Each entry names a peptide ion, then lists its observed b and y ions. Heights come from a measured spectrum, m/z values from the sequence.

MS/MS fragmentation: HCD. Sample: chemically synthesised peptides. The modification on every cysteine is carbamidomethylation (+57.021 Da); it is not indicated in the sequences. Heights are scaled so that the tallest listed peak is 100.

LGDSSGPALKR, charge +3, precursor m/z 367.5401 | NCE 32
171.113=16 "b2" / 175.119=62 "y1"
244.171=2 "y4++" / 286.140=3 "b3"
292.698=77 "y5++" / 303.214=28 "y2"
321.208=67 "y6++" / 364.724=35 "y7++"
408.240=32 "y8++" / 416.298=34 "y3"
465.754=8 "y9++" / 487.335=48 "y4"
494.265=15 "y10++" / 517.225=1 "b6"
584.388=94 "y5" / 641.409=100 "y6"
728.441=50 "y7" / 815.473=22 "y8"

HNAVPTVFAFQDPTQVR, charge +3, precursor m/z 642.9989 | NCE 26
175.119=10 "y1" / 252.109=2 "b2"
274.187=9 "y2" / 300.677=11 "y5++"
310.661=1 "b6++" / 323.146=4 "b3"
358.190=1 "y6++" / 360.195=17 "b7++"
402.246=4 "y3" / 422.215=41 "b4"
422.220=41 "y7++" / 433.730=51 "b8++"
469.248=33 "b9++" / 495.754=12 "y8++"
503.294=4 "y4" / 531.272=3 "y9++"
542.782=3 "b10++" / 600.346=100 "y5"
604.807=5 "y10++" / 620.315=16 "b6"
664.325=3 "b12++" / 715.373=72 "y6"
719.383=80 "b7" / 827.405=4 "b15++"
838.444=2 "y15++" / 843.432=53 "y7"
866.452=22 "b8" / 876.939=1 "b16++"
937.489=44 "b9" / 990.500=41 "y8"
1061.537=15 "y9" / 1084.557=7 "b10"
1208.606=6 "y10" / 1212.616=1 "b11"
1327.643=3 "b12"

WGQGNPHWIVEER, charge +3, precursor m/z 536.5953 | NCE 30
175.119=13 "y1" / 244.108=7 "b2"
304.162=28 "y2" / 372.167=2 "b3"
433.204=8 "y3" / 484.751=13 "y7++"
532.273=32 "y4" / 533.277=48 "y8++"
590.299=1 "y9++" / 618.810=33 "y10++"
645.357=50 "y5" / 682.839=10 "y11++"
711.350=100 "y12++" / 777.343=4 "b7"
831.436=60 "y6" / 968.495=9 "y7"
1065.548=21 "y8"

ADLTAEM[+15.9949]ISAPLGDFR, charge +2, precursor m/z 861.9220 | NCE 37
175.119=24 "y1" / 187.071=6 "b2"
300.155=8 "b3" / 322.187=100 "y2"
401.203=10 "b4" / 437.214=3 "y3"
472.240=4 "b5" / 494.236=7 "y4"
601.283=4 "b6" / 607.320=2 "y5"
704.373=43 "y6" / 748.318=2 "b7"
775.410=19 "y7" / 862.442=50 "y8"
975.526=18 "y9" / 1122.561=4 "y10"
1251.604=2 "y11" / 1322.641=2 "y12"

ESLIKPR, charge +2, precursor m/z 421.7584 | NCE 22
175.119=24 "y1" / 217.082=12 "b2"
257.179=11 "y4++" / 272.172=47 "y2"
313.721=69 "y5++" / 330.166=33 "b3"
357.237=62 "y6++" / 400.267=100 "y3"
513.351=82 "y4" / 626.435=21 "y5"

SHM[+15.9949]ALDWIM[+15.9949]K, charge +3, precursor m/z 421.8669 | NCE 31
147.113=19 "y1" / 186.570=4 "b3++"
225.098=39 "b2" / 294.148=48 "y2"
297.159=1 "y4++" / 372.134=46 "b3"
407.232=37 "y3" / 443.171=100 "b4"
520.251=1 "y8++" / 556.255=12 "b5"
593.312=20 "y4" / 671.282=15 "b6"
708.339=25 "y5" / 857.361=2 "b7"

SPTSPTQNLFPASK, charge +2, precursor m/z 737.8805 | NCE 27
147.113=4 "y1" / 185.092=17 "b2"
234.145=13 "y2" / 286.140=12 "b3"
305.182=5 "y3" / 373.172=27 "b4"
402.235=100 "y4" / 452.748=1 "y8++"
470.225=1 "b5" / 503.272=1 "y9++"
549.303=21 "y5" / 551.798=36 "y10++"
571.272=2 "b6" / 595.314=15 "y11++"
645.838=5 "y12++" / 662.387=5 "y6"
694.364=21 "y13++" / 699.331=3 "b7"
776.430=10 "y7" / 813.374=2 "b8"
904.489=6 "y8" / 926.458=6 "b9"
1005.536=7 "y9" / 1073.526=18 "b10"
1102.589=79 "y10" / 1170.579=1 "b11"
1189.621=23 "y11" / 1241.616=2 "b12"
1290.669=14 "y12" / 1328.648=1 "b13"

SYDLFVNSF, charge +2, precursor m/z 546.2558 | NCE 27
166.086=100 "y1" / 251.103=8 "b2"
253.118=13 "y2" / 366.130=18 "b3"
367.161=6 "y3"

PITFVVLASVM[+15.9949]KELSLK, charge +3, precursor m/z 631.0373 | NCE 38
147.113=49 "y1" / 211.144=100 "b2"
260.197=33 "y2" / 295.181=5 "y5++"
312.192=48 "b3" / 347.229=37 "y3"
432.747=6 "y7++" / 459.260=29 "b4"
460.313=32 "y4" / 525.797=6 "y9++"
558.329=52 "b5" / 561.315=19 "y10++"
589.356=38 "y5" / 617.857=15 "y11++"
657.397=36 "b6" / 667.392=6 "y12++"
717.451=35 "y6" / 864.486=36 "y7"
963.554=6 "y8" / 1050.586=34 "y9"
1121.623=46 "y10" / 1234.708=35 "y11"
1333.776=13 "y12"

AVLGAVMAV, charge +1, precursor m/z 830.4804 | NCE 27
171.113=6 "b2" / 189.123=4 "y2"
284.197=4 "b3" / 320.164=9 "y3"
341.218=23 "b4" / 412.255=95 "b5"
419.232=8 "y4" / 490.269=1 "y5"
511.324=100 "b6" / 547.291=4 "y6"
642.364=56 "b7" / 660.375=12 "y7"
713.401=46 "b8"

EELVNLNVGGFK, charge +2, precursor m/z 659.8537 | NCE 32
147.113=9 "y1" / 259.092=54 "b2"
294.181=4 "y2" / 351.203=7 "y3"
372.177=29 "b3" / 408.224=25 "y4"
424.735=2 "y8++" / 471.245=4 "b4"
474.269=2 "y9++" / 507.293=14 "y5"
585.288=2 "b5" / 621.336=33 "y6"
734.420=28 "y7" / 848.462=100 "y8"
947.531=39 "y9" / 1060.615=21 "y10"